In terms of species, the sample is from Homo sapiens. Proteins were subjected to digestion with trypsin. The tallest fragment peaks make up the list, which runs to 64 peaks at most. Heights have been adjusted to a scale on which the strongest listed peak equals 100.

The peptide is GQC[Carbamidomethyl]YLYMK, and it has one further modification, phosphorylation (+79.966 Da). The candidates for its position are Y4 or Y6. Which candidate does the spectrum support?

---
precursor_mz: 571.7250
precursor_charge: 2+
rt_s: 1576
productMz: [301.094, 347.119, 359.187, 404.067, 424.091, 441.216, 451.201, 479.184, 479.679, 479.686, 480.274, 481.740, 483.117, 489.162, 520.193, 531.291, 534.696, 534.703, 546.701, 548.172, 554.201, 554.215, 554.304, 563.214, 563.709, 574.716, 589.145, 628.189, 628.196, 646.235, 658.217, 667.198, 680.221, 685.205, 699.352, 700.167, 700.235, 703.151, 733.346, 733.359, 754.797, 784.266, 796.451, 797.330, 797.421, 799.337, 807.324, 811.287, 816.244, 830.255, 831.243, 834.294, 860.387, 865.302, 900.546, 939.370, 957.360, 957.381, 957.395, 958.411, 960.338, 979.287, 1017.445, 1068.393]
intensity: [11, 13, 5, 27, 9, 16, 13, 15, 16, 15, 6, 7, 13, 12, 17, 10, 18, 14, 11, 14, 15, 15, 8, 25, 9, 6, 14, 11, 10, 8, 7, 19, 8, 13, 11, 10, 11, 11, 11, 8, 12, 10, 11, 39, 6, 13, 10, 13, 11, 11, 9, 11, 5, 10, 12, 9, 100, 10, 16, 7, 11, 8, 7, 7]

Y4 fits y3 at 441.216, y4 at 554.304 and b4 at 589.145; the alternative, Y6, fails to. The modification is assigned to Y4: GQC[Carbamidomethyl]Y[Phospho]LYMK.

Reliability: 99%
Interpreted peaks:
ion	m/z
y3	441.216
y6^2+	479.184
y6^2+ 13C	479.686
y7-NH3^2+	534.703
y4	554.304
parent-NH3^2+	563.214
b4	589.145
b5-NH3	685.205
y5	797.330
b6	865.302
y6	957.360
y7-NH3	1068.393